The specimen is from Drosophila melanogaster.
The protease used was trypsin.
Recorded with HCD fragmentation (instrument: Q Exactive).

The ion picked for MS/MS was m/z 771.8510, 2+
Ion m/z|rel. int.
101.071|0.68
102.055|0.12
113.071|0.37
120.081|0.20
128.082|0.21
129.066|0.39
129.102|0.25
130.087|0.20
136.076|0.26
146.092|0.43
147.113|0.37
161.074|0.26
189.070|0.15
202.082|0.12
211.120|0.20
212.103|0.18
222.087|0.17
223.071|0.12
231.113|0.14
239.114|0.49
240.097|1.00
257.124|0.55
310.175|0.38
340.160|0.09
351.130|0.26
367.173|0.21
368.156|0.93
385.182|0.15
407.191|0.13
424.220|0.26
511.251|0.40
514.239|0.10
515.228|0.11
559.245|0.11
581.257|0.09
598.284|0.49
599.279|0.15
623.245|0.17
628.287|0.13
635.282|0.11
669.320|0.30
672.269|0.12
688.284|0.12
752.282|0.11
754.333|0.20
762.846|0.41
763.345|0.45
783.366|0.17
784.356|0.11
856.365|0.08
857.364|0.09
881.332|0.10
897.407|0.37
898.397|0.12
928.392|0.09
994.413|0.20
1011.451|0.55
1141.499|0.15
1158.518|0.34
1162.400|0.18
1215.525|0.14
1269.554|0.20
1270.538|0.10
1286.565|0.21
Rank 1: QQQFNNNASSNYK, 0.99
Modified residues: none; Chemical formula: C64H95N21O24; Intensity explained: 71%; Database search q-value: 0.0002; Residues the ladder does not order: none
Peak identities: 101.071 a1 | 120.081 Imm-F | 129.102 y1-H2O | 130.087 y1-NH3 | 136.076 Imm-Y | 147.113 y1 | 202.082 internal SN | 239.114 b2-H2O | 240.097 b2-NH3 | 257.124 b2 | 310.175 y2 | 367.173 b3-H2O | 368.156 b3-NH3 | 385.182 b3 | 407.191 y3-NH3 | 424.220 y3 | 511.251 y4 | 514.239 b4-H2O | 515.228 b4-NH3 | 581.257 y5-NH3 | 598.284 y5 | 628.287 b5-H2O | 635.282 y11-NH3++ | 669.320 y6 | 762.846 precursor-H2O++ | 763.345 precursor-H2O++ 13C | 783.366 y7 | 856.365 b7-H2O | 857.364 b7-H2O 13C | 897.407 y8 | 928.392 b8-NH3 | 994.413 y9-NH3 | 1011.451 y9 | 1141.499 y10-NH3 | 1158.518 y10 | 1215.525 b11-H2O | 1269.554 y11-NH3 | 1286.565 y11